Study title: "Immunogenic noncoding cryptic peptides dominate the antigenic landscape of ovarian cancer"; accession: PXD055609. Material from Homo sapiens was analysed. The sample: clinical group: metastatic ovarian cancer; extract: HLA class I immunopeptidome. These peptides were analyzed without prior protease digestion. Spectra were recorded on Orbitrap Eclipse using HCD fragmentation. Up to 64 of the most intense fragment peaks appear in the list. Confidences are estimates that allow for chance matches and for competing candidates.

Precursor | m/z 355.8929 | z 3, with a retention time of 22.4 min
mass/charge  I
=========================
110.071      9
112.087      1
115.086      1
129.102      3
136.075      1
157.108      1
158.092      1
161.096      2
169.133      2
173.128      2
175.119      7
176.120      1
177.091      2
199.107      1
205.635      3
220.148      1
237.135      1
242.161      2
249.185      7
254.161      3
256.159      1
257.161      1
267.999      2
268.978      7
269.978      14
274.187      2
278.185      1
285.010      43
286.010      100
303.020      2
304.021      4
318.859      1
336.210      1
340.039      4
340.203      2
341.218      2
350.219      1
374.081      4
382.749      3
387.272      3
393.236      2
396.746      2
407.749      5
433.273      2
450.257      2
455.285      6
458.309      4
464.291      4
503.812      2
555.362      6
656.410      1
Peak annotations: 175.119: y1 +R; 274.187: y2 +V; 387.272: y3 +L; 458.309: y4 +A; 555.362: y5 +P; 278.185: y5++; 656.410: y6 +T; 455.285: y8++ +PR; 254.161: b2 +RP; 205.635: b3++ +R; 256.159: b4++ +T; 340.203: b6++ +PA; 396.746: b7++ +L; 157.108: y1-H2O; 158.092: y1-NH3; 257.161: y2-NH3; 237.135: b2-NH3; 393.236: b3-NH3; 350.219: prec-NH3+++; 112.087: immonium R-NH3; 176.120: y1 13C
Rank 1: RPRTPALVR
ID confidence: 0.99
Runners-up: -
Modifications: none
Monoisotopic mass: 1064.6567 Da
Precursor error: +0.2 ppm
Intensity explained: 18%